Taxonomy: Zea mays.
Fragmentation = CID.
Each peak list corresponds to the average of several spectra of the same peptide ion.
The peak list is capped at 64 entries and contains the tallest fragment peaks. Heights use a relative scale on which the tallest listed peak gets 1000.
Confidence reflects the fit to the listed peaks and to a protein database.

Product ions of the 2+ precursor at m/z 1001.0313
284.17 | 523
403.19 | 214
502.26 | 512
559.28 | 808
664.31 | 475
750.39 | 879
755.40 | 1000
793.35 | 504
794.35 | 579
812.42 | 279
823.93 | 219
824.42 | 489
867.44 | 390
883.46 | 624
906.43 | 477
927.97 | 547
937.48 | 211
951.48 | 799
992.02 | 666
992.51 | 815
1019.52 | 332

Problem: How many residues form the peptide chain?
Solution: It has 19 residues.

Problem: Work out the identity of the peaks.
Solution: [(284.17, "y2"), (403.19, "int(PASF)"), (502.26, "b5"), (559.28, "b6"), (664.31, "y5"), (750.39, "y14(2+)"), (755.40, "b8"), (793.35, "y6"), (812.42, "b9"), (823.93, "y15(2+)"), (867.44, "y16(2+)"), (883.46, "b10"), (906.43, "y7"), (927.97, "b18(2+)"), (951.48, "y18(2+)"), (992.02, "parent-H2O(2+)"), (992.51, "parent-NH3(2+)"), (1019.52, "y8")]

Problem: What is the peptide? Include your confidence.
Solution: VPASFGPVGAVLLENEHHK - almost certain, 99%

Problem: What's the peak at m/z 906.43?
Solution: The ion y7 accounts for m/z 906.43: the last 7 residues (LENEHHK), charge 1+.

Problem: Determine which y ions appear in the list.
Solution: y2, y5, y6, y7, y8, y14, y15, y16 and y18.